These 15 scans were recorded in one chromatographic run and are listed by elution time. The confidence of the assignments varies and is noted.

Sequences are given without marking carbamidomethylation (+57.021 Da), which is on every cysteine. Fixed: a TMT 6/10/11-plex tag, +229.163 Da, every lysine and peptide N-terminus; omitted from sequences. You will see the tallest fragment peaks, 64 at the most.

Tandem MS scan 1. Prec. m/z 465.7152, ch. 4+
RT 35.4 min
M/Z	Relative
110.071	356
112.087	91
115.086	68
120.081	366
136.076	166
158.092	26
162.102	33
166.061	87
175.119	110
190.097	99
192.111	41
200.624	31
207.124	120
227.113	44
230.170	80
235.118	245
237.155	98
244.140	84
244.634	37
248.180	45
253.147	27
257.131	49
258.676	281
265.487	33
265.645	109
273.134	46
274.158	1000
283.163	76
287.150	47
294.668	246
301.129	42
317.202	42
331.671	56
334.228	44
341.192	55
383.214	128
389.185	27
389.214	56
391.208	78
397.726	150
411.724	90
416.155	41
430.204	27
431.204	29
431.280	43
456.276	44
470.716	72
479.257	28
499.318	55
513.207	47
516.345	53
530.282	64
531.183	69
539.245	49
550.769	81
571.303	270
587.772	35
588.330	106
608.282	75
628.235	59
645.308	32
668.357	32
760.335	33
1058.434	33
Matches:
1) SRDPHYDDFRS(+79.97)R, 0.99
Peak labels: {"y1 +R": 175.119, "b1 +S": 317.202, "b2 2+ +R": 237.155, "b3 +D": 588.330, "b3 2+": 294.668, "b5 2+ +PH": 411.724, "b7 2+ +YD": 550.769, "b8 2+ +D": 608.282, "y1-NH3": 158.092, "y2-H3PO4": 244.140, "y3-H3PO4 2+": 200.624, "y4-H3PO4 2+": 274.158, "y5-H3PO4 2+": 331.671, "y6-H3PO4 2+": 389.185, "y7-H3PO4 2+": 470.716, "y8-H3PO4 2+": 539.245, "y9-H3PO4 2+": 587.772, "b2-NH3": 456.276, "b3-NH3": 571.303, "b4-NH3": 668.357, "int(PH-CO)": 207.124, "int(PH)": 235.118, "int(HY-CO)": 273.134, "int(HY)": 301.129, "int(HYD)": 416.155, "int(DPHY)": 513.207, "int(HYDD)": 531.183, "int(PHYDD)": 628.235, "imm(H)": 110.071, "imm(R-NH3)": 112.087, "imm(F)": 120.081, "imm(Y)": 136.076, "whole tag": 230.170}

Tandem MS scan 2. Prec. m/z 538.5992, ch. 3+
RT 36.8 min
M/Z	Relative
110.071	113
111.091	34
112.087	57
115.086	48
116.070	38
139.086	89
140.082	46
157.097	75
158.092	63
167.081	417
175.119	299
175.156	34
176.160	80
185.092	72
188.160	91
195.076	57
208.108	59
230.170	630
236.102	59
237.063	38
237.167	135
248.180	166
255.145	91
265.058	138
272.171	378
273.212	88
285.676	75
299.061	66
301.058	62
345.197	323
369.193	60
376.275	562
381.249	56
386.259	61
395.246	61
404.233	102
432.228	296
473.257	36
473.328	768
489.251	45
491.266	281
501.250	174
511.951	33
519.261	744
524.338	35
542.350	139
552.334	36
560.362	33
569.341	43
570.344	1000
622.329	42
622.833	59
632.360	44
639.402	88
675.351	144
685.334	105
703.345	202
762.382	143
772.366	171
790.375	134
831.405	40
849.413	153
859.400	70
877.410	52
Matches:
1) DSSPSSSPS(+79.97)PK, 0.98
Peak labels: {"y1 +K": 376.275, "y2 +P": 473.328, "y2 2+": 237.167, "y4 2+ +PS(+79.97)": 369.193, "b1 +D": 345.197, "b2 +S": 432.228, "b3 +S": 519.261, "b5 +PS": 703.345, "b6 +S": 790.375, "b7 +S": 877.410, "y3-H3PO4": 542.350, "y4-H3PO4": 639.402, "b3-H2O": 501.250, "b5-H2O": 685.334, "b6-H2O": 772.366, "b7-H2O": 859.400, "a2": 404.233, "a3": 491.266, "a5": 675.351, "a6": 762.382, "a7": 849.413, "int(SP-CO)": 157.097, "int(SP-H2O)": 167.081, "int(SP)": 185.092, "int(PS(+79.97)-CO)": 237.063, "int(PS(+79.97))": 265.058, "whole tag": 230.170}

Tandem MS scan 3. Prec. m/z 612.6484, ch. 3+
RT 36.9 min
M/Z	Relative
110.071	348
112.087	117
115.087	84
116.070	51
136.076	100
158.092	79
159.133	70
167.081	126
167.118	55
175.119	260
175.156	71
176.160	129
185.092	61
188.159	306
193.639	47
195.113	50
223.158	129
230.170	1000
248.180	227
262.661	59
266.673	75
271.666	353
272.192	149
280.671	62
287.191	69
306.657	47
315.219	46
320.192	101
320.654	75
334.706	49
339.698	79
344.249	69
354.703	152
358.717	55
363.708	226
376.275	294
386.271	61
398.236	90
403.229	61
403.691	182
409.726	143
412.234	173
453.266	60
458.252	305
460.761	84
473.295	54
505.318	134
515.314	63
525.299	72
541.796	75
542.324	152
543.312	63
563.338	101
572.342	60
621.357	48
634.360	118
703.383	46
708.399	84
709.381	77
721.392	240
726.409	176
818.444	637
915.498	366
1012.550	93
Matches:
1) RSS(+79.97)PSPPPSEEK, 0.95
Peak labels: {"y1 +K": 376.275, "y2 +E": 505.318, "y3 +E": 634.360, "y4 +S": 721.392, "y5 +P": 818.444, "y5 2+": 409.726, "y6 +P": 915.498, "y6 2+": 458.252, "y7 +P": 1012.550, "b1 +R": 386.271, "b1 2+": 193.639, "b3 2+ +SS(+79.97)": 320.654, "y4-H2O": 703.383, "b3-H3PO4": 542.324, "b3-H3PO4 2+": 271.666, "b4-H3PO4 2+": 320.192, "b5-H3PO4": 726.409, "b5-H3PO4 2+": 363.708, "b5-H2O 2+": 403.691, "b6-H3PO4 2+": 412.234, "b7-H3PO4 2+": 460.761, "int(PS-H2O)": 167.081, "int(PP-CO)": 167.118, "int(PS)": 185.092, "int(PP)": 195.113, "imm(R-NH3)": 112.087, "whole tag": 230.170}

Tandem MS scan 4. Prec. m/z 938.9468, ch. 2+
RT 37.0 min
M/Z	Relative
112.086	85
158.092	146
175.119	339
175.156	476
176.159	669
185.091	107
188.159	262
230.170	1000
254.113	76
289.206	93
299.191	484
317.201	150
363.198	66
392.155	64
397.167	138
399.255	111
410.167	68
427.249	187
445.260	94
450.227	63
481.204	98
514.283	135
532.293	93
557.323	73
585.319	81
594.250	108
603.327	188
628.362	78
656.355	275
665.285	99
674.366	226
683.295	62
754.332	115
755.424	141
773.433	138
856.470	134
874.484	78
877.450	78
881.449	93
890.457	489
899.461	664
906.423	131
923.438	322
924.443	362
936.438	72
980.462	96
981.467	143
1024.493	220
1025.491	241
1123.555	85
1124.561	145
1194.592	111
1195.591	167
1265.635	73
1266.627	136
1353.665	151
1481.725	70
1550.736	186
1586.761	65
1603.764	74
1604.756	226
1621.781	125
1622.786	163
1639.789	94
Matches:
1) S(+79.97)QSAAVTPSSTTSSTR, 0.75
2) SQS(+79.97)AAVTPSSTTSSTR, 0.20
Too few site-determining ions to place the modification firmly.
Peak labels (top candidate): {"y1 +R": 175.119, "y3 +ST": 363.198, "y4 +S": 450.227, "y9": 923.438, "y10 +T": 1024.493, "y11 +V": 1123.555, "y12 +A": 1194.592, "y13 +A": 1265.635, "b1 +S(+79.97)": 397.167, "b4 +QSA": 683.295, "b5 +A": 754.332, "y1-NH3": 158.092, "y9-NH3": 906.423, "b2-H3PO4": 427.249, "b3-H3PO4": 514.283, "b3-H2O": 594.250, "b4-H3PO4": 585.319, "b4-H2O": 665.285, "b5-H3PO4": 656.355, "b6-H3PO4": 755.424, "b7-H3PO4": 856.470, "b7-H2O": 936.438, "imm(R-NH3)": 112.086, "whole tag": 230.170, "y9 13C": 924.443, "y10 13C": 1025.491}

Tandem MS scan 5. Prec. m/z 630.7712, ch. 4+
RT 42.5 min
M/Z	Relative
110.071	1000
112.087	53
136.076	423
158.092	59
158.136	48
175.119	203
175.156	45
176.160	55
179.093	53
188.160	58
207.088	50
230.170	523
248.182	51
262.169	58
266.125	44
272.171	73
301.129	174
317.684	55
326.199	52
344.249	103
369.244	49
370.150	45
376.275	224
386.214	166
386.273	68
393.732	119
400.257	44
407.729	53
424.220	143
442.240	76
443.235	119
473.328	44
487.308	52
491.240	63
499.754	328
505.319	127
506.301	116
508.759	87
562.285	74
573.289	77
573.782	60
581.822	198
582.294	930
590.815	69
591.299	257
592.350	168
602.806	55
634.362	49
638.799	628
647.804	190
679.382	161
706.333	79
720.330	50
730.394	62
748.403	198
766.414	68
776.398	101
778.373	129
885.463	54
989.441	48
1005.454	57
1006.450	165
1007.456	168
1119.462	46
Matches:
1) RHQYS(+79.97)DYDYHS(+79.97)SSEK, 0.95
Peak labels: {"y1 +K": 376.275, "y2 +E": 505.319, "y3 +S": 592.350, "y4 +S": 679.382, "b1 +R": 386.273, "b2 2+ +H": 262.169, "b3 2+ +Q": 326.199, "b4 2+ +Y": 407.729, "y2-H2O": 487.308, "y5-H3PO4": 748.403, "y6-H3PO4": 885.463, "y6-H3PO4 2+": 443.235, "b2-NH3": 506.301, "b3-NH3": 634.362, "b3-NH3 2+": 317.684, "b5-H3PO4 2+": 442.240, "b6-H3PO4 2+": 499.754, "b8-H3PO4 2+": 638.799, "b9-H3PO4 2+": 720.330, "int(HQ)": 266.125, "int(YH)": 301.129, "imm(H)": 110.071, "imm(R-NH3)": 112.087, "imm(Y)": 136.076, "whole tag": 230.170}

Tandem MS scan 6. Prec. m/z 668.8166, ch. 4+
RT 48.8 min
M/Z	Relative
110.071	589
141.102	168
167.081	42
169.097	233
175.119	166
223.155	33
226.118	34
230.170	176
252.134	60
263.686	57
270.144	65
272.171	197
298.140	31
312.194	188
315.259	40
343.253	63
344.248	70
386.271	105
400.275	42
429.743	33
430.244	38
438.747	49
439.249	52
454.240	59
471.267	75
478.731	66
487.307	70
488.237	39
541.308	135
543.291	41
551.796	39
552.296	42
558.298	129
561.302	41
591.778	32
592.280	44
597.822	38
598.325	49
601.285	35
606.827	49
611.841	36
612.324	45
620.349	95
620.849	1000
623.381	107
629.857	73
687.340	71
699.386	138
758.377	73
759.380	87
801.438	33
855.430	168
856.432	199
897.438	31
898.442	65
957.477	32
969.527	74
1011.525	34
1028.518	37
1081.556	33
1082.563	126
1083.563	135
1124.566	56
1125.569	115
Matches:
1) RPAS(+79.97)PSS(+79.97)PEHLPATPAESPAQR, 0.70
2) RPAS(+79.97)PS(+79.97)SPEHLPATPAESPAQR, 0.15
Too few site-determining ions to place the modification firmly.
Peak labels (top candidate): {"y1 +R": 175.119, "y4 +PAQ": 471.267, "y5 +S": 558.298, "y6 +E": 687.340, "y7 +A": 758.377, "y8 +P": 855.430, "y11 +PAT": 1124.566, "b1 +R": 386.271, "y4-NH3": 454.240, "b4-H3PO4": 623.381, "b4-H3PO4 2+": 312.194, "int(PAT-H2O)": 252.134, "int(PAT)": 270.144, "int(PAE)": 298.140, "imm(H)": 110.071, "whole tag": 230.170}

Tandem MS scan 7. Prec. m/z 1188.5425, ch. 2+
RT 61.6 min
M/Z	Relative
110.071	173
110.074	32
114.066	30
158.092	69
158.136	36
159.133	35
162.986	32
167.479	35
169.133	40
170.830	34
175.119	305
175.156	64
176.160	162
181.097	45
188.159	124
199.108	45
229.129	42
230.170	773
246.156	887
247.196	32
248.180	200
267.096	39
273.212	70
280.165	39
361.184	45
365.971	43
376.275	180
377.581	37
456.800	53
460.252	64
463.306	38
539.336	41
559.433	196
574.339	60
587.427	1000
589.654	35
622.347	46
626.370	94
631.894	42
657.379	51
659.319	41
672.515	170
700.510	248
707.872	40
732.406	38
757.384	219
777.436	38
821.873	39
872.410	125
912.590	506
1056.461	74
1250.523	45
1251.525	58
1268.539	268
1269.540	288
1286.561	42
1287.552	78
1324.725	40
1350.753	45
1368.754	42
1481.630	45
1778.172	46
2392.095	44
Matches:
1) KIPDPDS(+79.97)DDVS(+79.97)EVDAR, 0.99
Peak labels: {"y1 +R": 175.119, "y2 +A": 246.156, "y3 +D": 361.184, "y4 +V": 460.252, "b1 +K": 587.427, "b2 +I": 700.510, "b4 +PD": 912.590, "y1-NH3": 158.092, "y2-NH3": 229.129, "y7-H3PO4": 757.384, "y8-H3PO4": 872.410, "a1": 559.433, "a2": 672.515, "whole tag": 230.170}

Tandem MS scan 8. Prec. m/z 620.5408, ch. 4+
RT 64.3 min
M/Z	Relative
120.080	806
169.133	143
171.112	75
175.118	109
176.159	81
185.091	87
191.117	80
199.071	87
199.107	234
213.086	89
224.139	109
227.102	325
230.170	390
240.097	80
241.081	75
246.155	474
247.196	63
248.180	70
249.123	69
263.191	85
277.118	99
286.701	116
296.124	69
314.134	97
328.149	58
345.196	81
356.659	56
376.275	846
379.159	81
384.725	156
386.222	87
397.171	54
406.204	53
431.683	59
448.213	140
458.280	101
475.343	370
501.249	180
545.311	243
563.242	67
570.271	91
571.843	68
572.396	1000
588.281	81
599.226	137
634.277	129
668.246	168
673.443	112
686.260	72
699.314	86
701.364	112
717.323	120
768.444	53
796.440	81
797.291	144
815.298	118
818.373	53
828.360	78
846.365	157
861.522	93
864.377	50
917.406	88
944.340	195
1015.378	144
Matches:
1) SS(+79.97)DSEEAFETPESTTPVK, 0.65
2) S(+79.97)SDSEEAFETPESTTPVK, 0.35
Too few site-determining ions to place the modification firmly.
Peak labels (top candidate): {"y1 +K": 376.275, "y2 +V": 475.343, "y3 +P": 572.396, "y3 2+": 286.701, "y4 +T": 673.443, "y6 +ST": 861.522, "b3 +SS(+79.97)D": 599.226, "b4 +S": 686.260, "b5 +E": 815.298, "b6 +E": 944.340, "b7 +A": 1015.378, "b2-H3PO4": 386.222, "b3-H3PO4": 501.249, "b4-H3PO4": 588.281, "b4-H2O": 668.246, "b5-H3PO4": 717.323, "b5-H2O": 797.291, "b6-H3PO4": 846.365, "b7-H3PO4": 917.406, "int(TP-CO)": 171.112, "int(TP)": 199.107, "int(PE)": 227.102, "int(FE-CO)": 249.123, "int(FE)": 277.118, "int(PES-H2O)": 296.124, "int(PES)": 314.134, "int(ETP)": 328.149, "imm(F)": 120.080, "whole tag": 230.170}

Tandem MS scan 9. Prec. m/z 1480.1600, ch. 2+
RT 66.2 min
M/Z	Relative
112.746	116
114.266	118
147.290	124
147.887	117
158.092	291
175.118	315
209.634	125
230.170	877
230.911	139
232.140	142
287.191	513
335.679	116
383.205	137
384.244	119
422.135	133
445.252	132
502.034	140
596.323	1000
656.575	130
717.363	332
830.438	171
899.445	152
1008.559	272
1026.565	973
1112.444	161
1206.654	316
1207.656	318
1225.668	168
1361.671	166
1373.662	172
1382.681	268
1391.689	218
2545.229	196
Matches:
1) GPPDFS(+79.97)SDEEREPT(+79.97)PVLGSGAAAAGR, 0.50
2) GPPDFSS(+79.97)DEEREPT(+79.97)PVLGSGAAAAGR, 0.40
Too few site-determining ions to place the modification firmly.
Peak labels (top candidate): {"y1 +R": 175.118, "y2 +G": 232.140, "y5 +AAA": 445.252, "y9": 717.363, "y12 +PVL": 1026.565, "b1 +G": 287.191, "b2 +P": 384.244, "b4 +PD": 596.323, "b8": 1112.444, "y1-NH3": 158.092, "y12-H2O": 1008.559, "y14-H3PO4": 1206.654, "b7-H3PO4": 899.445, "int(REP)": 383.205, "whole tag": 230.170, "y14-H3PO4 13C": 1207.656}

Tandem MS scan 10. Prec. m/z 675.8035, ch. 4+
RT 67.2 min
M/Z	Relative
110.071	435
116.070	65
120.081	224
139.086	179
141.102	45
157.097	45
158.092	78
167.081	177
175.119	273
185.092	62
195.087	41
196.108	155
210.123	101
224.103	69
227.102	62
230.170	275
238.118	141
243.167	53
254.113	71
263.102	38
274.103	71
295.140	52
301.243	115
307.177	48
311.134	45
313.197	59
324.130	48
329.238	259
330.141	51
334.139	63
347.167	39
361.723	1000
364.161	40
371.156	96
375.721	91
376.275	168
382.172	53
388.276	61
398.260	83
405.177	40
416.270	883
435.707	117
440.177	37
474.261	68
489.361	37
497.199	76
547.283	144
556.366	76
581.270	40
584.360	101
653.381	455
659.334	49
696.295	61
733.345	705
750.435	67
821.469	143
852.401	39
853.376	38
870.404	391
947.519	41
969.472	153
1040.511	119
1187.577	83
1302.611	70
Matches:
1) VSPAS(+79.97)PAGS(+79.97)PSADFAVHGESLGDR, 0.85
2) VSPAS(+79.97)PAGSPS(+79.97)ADFAVHGESLGDR, 0.15
Too few site-determining ions to place the modification firmly.
Peak labels (top candidate): {"y1 +R": 175.119, "y3 +GD": 347.167, "y5 +SL": 547.283, "y7 +GE": 733.345, "y8 +H": 870.404, "y8 2+": 435.707, "y9 +V": 969.472, "y10 +A": 1040.511, "y11 +F": 1187.577, "y12 +D": 1302.611, "b1 +V": 329.238, "b2 +S": 416.270, "b4 +PA": 584.360, "y1-NH3": 158.092, "y3-NH3": 330.141, "y8-H2O": 852.401, "y8-NH3": 853.376, "b2-H2O": 398.260, "b5-H3PO4": 653.381, "b6-H3PO4": 750.435, "b7-H3PO4": 821.469, "a1": 301.243, "a2": 388.276, "a4": 556.366, "int(SP-CO)": 157.097, "int(SP-H2O)": 167.081, "int(SP)": 185.092, "int(HG)": 195.087, "int(DF)": 263.102, "int(SAD)": 274.103, "int(HGE)": 324.130, "int(ADF)": 334.139, "int(PSAD)": 371.156, "int(ADFA)": 405.177, "imm(H)": 110.071, "imm(F)": 120.081, "whole tag": 230.170}

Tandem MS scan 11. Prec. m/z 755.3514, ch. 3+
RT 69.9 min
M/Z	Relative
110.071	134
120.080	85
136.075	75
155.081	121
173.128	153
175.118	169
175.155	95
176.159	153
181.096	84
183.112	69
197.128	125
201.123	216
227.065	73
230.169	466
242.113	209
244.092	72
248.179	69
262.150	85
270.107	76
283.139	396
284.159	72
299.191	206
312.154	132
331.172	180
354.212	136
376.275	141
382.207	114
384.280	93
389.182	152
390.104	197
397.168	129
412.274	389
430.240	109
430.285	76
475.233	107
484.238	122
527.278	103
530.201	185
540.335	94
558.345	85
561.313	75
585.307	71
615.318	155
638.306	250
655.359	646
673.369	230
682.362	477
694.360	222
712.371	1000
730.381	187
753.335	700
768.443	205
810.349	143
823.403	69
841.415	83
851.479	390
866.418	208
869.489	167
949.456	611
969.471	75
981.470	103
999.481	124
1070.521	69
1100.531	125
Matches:
1) S(+79.97)IQDLTVTGTEPGQVS(+79.97)SR, 0.90
2) S(+79.97)IQDLTVTGTEPGQVSS(+79.97)R, 0.10
Too few site-determining ions to place the modification firmly.
Peak labels (top candidate): {"y1 +R": 175.118, "y2 +S": 262.150, "y7": 810.349, "b1 +S(+79.97)": 397.168, "b3 +IQ": 638.306, "b4 +D": 753.335, "b5 +L": 866.418, "y3-H3PO4": 331.172, "y4-H3PO4": 430.240, "y6-H3PO4": 615.318, "y7-H3PO4": 712.371, "y8-H3PO4": 841.415, "y10-H3PO4": 999.481, "y11-H3PO4": 1100.531, "b2-H3PO4": 412.274, "b3-H3PO4": 540.335, "b4-H3PO4": 655.359, "b5-H3PO4": 768.443, "b6-H3PO4": 869.489, "b6-H2O": 949.456, "int(PG)": 155.081, "int(TV-CO)": 173.128, "int(TV-H2O)": 183.112, "int(TV)": 201.123, "int(QD)": 244.092, "int(PGQ)": 283.139, "int(PGQV)": 382.207, "whole tag": 230.169}

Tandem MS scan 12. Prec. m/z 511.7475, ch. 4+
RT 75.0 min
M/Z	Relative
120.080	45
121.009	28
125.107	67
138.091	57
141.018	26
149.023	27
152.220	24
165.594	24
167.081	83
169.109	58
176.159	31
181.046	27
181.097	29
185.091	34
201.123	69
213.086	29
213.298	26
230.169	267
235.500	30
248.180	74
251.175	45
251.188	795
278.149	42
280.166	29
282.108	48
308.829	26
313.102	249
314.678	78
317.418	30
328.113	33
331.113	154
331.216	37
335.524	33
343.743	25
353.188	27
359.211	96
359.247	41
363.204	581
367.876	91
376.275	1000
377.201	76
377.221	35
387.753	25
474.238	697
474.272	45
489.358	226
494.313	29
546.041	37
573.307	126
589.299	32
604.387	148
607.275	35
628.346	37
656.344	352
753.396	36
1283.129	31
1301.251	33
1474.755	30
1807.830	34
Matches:
1) EDVT(+79.97)PPLS(+79.97)PDDLK, 0.99
Peak labels: {"y1 +K": 376.275, "y2 +L": 489.358, "y3 +D": 604.387, "b1 +E": 359.211, "b2 +D": 474.238, "b3 +V": 573.307, "y1-NH3": 359.247, "b4-H3PO4": 656.344, "b5-H3PO4": 753.396, "a1": 331.216, "int(PD-CO)": 185.091, "int(PD)": 213.086, "int(PDD)": 328.113, "whole tag": 230.169}

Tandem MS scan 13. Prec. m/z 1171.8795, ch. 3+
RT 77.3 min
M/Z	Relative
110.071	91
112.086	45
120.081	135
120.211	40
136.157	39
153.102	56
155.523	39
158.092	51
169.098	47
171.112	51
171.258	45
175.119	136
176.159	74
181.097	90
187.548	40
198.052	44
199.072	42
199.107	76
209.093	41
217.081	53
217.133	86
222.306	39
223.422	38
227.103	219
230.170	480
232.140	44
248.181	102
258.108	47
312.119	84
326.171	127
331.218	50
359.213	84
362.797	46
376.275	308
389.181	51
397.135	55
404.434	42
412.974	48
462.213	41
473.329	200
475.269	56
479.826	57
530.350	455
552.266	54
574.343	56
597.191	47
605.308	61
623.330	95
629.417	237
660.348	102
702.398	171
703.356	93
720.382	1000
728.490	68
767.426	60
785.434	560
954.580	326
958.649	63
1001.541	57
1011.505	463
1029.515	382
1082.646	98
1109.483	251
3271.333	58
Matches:
1) TGSVQT(+79.97)PPDLES(+79.97)SEEVDAAEGAPEVVGPK, 0.50
2) TGSVQT(+79.97)PPDLESS(+79.97)EEVDAAEGAPEVVGPK, 0.40
Too few site-determining ions to place the modification firmly.
Peak labels (top candidate): {"y1 +K": 376.275, "y2 +P": 473.329, "y3 +G": 530.350, "y4 +V": 629.417, "y5 +V": 728.490, "y7 +PE": 954.580, "y9 +GA": 1082.646, "b1 +T": 331.218, "b3 +GS": 475.269, "b4 +V": 574.343, "b5 +Q": 702.398, "b6-H3PO4": 785.434, "int(DAA)": 258.108, "int(PDL)": 326.171, "int(PPDLE)": 552.266, "whole tag": 230.170}

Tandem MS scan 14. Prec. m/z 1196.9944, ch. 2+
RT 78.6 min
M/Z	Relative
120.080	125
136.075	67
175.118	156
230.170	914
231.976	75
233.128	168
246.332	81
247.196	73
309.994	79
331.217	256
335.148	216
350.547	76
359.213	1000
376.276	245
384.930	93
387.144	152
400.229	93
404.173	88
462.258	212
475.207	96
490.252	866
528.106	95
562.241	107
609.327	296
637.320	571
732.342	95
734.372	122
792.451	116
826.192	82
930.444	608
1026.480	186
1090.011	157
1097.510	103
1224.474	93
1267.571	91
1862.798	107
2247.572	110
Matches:
1) EMFPYEAST(+79.97)PTGISAS(+79.97)CR, 0.75
2) EMFPYEAS(+79.97)TPTGISAS(+79.97)CR, 0.20
Too few site-determining ions to place the modification firmly.
Peak labels (top candidate): {"y1 +R": 175.118, "y2 +C": 335.148, "b1 +E": 359.213, "b2 +M": 490.252, "b3 +F": 637.320, "b4 +P": 734.372, "b6 +YE": 1026.480, "b7 +A": 1097.510, "y3-H3PO4": 404.173, "y4-H3PO4": 475.207, "y5-H3PO4": 562.241, "y7-H3PO4": 732.342, "y9-H3PO4": 930.444, "b9-H3PO4": 1267.571, "a1": 331.217, "a2": 462.258, "a3": 609.327, "imm(F)": 120.080, "imm(Y)": 136.075, "whole tag": 230.170}

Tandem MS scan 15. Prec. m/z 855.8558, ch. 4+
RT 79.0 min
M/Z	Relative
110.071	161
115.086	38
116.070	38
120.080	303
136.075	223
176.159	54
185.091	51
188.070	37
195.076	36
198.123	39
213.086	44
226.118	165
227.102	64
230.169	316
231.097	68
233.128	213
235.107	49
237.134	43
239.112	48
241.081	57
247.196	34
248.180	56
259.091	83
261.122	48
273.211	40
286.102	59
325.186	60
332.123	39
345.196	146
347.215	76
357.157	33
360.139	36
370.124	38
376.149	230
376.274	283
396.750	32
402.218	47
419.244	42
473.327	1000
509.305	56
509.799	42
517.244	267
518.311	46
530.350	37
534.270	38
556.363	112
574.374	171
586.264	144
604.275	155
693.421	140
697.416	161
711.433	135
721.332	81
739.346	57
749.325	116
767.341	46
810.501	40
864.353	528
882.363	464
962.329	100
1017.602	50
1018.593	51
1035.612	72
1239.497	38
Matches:
1) DGDSYDPYDFS(+79.97)DT(+79.97)EEEMPQVHTPK, 0.55
2) DGDSYDPY(+79.97)DFS(+79.97)DTEEEMPQVHTPK, 0.15
3) DGDSYDPY(+79.97)DFSDT(+79.97)EEEMPQVHTPK, 0.10
4) DGDS(+79.97)YDPYDFS(+79.97)DTEEEMPQVHTPK, 0.10
Too few site-determining ions to place the modification firmly.
Peak labels (top candidate): {"y1 +K": 376.274, "y2 +P": 473.327, "y3 +T": 574.374, "y4 +H": 711.433, "y5 +V": 810.501, "y7 +PQ": 1035.612, "y7 2+": 518.311, "b1 +D": 345.196, "b2 +G": 402.218, "b3 +D": 517.244, "b4 +S": 604.275, "b5 +Y": 767.341, "b6 +D": 882.363, "y3-H2O": 556.363, "y4-H2O": 693.421, "y4-H2O 2+": 347.215, "y5-H2O 2+": 396.750, "y7-H2O": 1017.602, "y7-NH3": 1018.593, "y7-H2O 2+": 509.305, "y7-NH3 2+": 509.799, "b4-H2O": 586.264, "b5-H2O": 749.325, "b6-H2O": 864.353, "b9-H2O": 1239.497, "a5": 739.346, "int(DP-CO)": 185.091, "int(PQ-CO)": 198.123, "int(DP)": 213.086, "int(PQ)": 226.118, "int(EE-CO)": 231.097, "int(PY-CO)": 233.128, "int(VH)": 237.134, "int(HT)": 239.112, "int(EE-H2O)": 241.081, "int(EE)": 259.091, "int(PY)": 261.122, "int(PQV)": 325.186, "int(MPQ)": 357.157, "int(YDP)": 376.149, "imm(H)": 110.071, "imm(F)": 120.080, "imm(Y)": 136.075, "whole tag": 230.169}

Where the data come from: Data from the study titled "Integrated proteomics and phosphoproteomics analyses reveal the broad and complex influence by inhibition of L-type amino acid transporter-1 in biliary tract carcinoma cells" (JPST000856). The origin of the sample is Homo sapiens. Sample details: strain: KKU-213; material: biliary tract cancer cells; extract: IMAC phosphopeptide enrichment. Digestion protease: trypsin. Mass spectrometer used: Q Exactive.